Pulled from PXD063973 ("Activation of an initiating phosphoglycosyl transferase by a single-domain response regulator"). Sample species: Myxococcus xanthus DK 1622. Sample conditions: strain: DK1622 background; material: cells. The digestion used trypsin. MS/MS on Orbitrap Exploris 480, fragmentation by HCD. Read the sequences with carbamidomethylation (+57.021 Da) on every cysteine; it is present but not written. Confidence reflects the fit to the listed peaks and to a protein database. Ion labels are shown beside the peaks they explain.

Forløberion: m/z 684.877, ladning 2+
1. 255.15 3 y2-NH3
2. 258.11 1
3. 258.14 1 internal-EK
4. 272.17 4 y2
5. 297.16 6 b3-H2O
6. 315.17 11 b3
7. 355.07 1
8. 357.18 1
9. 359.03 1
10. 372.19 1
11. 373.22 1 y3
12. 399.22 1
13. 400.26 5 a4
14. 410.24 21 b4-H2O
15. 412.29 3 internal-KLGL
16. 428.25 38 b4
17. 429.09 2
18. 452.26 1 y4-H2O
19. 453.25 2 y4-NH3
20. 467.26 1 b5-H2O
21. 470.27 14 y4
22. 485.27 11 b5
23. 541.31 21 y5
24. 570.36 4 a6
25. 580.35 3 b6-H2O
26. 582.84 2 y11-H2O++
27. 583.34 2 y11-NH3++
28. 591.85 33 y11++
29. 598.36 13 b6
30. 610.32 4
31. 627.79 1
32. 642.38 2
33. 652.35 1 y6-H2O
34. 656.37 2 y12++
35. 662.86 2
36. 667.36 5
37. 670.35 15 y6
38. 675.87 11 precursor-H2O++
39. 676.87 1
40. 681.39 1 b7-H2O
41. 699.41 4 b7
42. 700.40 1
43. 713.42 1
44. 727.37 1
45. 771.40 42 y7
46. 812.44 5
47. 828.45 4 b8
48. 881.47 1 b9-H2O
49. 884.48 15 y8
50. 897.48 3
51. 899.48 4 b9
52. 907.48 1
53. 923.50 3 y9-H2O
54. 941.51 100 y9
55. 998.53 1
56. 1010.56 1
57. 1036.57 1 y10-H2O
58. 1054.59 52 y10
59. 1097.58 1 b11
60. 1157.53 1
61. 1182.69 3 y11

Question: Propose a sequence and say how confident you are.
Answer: GEKLGLTEAPTPR
How sure: 0.99

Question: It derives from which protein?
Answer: Propionyl-CoA carboxylase, alpha subunit (pccA, Q1DDA2), residues 320 to 332.

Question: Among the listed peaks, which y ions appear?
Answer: y2, y3, y4, y5, y6, y7, y8, y9, y10, y11 and y12.